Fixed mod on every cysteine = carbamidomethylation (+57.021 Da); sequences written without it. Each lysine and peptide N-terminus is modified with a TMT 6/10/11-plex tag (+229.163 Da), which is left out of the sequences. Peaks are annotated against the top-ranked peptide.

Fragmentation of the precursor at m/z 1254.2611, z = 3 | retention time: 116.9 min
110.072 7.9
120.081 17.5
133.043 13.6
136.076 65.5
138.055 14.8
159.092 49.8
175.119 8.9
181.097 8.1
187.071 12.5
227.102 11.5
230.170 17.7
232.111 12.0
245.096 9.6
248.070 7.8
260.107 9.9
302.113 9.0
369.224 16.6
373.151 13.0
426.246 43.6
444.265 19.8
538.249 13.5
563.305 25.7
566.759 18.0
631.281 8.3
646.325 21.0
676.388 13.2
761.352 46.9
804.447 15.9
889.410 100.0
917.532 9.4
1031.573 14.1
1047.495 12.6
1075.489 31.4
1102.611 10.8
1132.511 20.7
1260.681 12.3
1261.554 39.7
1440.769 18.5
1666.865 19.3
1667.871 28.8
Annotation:
m/z 110.072: Imm-H
m/z 120.081: Imm-F
m/z 133.043: Imm-C(cam)
m/z 136.076: Imm-Y
m/z 159.092: Imm-W
m/z 175.119: y1
m/z 187.071: internal GE
m/z 227.102: internal PE
m/z 230.170: intact tag
m/z 232.111: internal CV-CO
m/z 245.096: internal PM[+15.9949]
m/z 248.070: internal SC
m/z 260.107: internal CV
m/z 369.224: y3
m/z 373.151: internal WGE
m/z 426.246: y4
m/z 444.265: b2
m/z 563.305: y5
m/z 646.325: b4
m/z 676.388: y6
m/z 761.352: b5
m/z 804.447: y7
m/z 889.410: b6
m/z 917.532: y8
m/z 1031.573: y9
m/z 1047.495: a7
m/z 1075.489: b7
m/z 1102.611: y10
m/z 1132.511: b8
m/z 1260.681: y12
m/z 1261.554: b9
m/z 1440.769: y14-CH4SO
m/z 1666.865: y16-CH4SO
m/z 1667.871: y16-CH4SO+i
Match: VDSDDQWGEYSCVFLPEPM[+15.9949]GTANIQLHGPPR
Reliability: secure
Runners-up: n/a
PTMs: oxidation on M19
Molecular formula: C162[13C]4H247N42[15N]O53S2
Monoisotopic mass: 3759.7500 Da
Bond coverage: 17 of 30
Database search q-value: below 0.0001
Protein: Basigin (BSG, P35613)
Location: 192-222
Protein's organism: Homo sapiens
Residues whose order the peaks leave open: V1-D2, S3-D4, Y10-M19, G20-T21

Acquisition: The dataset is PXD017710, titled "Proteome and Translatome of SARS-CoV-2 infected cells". Source organism: Homo sapiens. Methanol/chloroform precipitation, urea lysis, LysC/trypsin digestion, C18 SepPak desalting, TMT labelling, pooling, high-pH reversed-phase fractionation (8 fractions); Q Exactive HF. Experimental condition: run type: fraction series; material: cells; fraction: 4. For digestion, trypsin was used. The fragmentation method was HCD, and the measurements were made on Q Exactive HF.